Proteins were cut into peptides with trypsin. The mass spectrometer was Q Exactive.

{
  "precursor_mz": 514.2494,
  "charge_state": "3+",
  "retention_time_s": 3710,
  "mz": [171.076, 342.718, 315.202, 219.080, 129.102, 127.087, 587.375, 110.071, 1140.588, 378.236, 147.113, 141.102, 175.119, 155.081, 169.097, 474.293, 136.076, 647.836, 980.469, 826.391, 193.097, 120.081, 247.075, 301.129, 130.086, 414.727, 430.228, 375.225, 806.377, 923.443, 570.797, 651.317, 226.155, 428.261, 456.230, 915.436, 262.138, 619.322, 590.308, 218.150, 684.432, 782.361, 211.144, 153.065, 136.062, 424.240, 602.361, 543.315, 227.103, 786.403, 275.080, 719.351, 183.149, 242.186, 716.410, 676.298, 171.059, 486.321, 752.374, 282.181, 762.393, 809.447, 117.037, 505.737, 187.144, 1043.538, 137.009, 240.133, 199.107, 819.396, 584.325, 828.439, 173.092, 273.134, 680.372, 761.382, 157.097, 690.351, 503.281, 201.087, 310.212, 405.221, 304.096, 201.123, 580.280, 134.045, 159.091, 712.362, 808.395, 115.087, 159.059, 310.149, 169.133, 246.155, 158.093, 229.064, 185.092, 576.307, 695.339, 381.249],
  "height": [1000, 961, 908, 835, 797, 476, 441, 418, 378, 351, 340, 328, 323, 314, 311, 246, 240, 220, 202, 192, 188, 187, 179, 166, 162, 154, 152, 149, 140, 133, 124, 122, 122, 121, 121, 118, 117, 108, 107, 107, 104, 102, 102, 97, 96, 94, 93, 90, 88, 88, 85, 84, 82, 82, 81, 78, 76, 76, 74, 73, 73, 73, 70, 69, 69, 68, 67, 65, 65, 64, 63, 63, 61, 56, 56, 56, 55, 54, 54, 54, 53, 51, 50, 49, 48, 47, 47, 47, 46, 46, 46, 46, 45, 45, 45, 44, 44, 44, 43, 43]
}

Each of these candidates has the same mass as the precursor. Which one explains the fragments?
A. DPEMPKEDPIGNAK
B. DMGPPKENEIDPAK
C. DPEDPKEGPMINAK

Answer: B, DMGPPKENEIDPAK. Matched fragment ions of the b and y series: 2 for A, 14 for B and 4 for C.

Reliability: near certain
Fragment matches:
mz,ion
129.102,y1-H2O
130.086,y1-NH3
147.113,y1
201.123,y2-NH3
218.150,y2
219.080,a2
229.064,b2-H2O
247.075,b2
304.096,b3
315.202,y3
430.228,y4
543.315,y5
570.797,y10++
619.322,y11++
647.836,y12++
695.339,internal PPKENE
786.403,y7
915.436,y8
1043.538,y9
1140.588,y10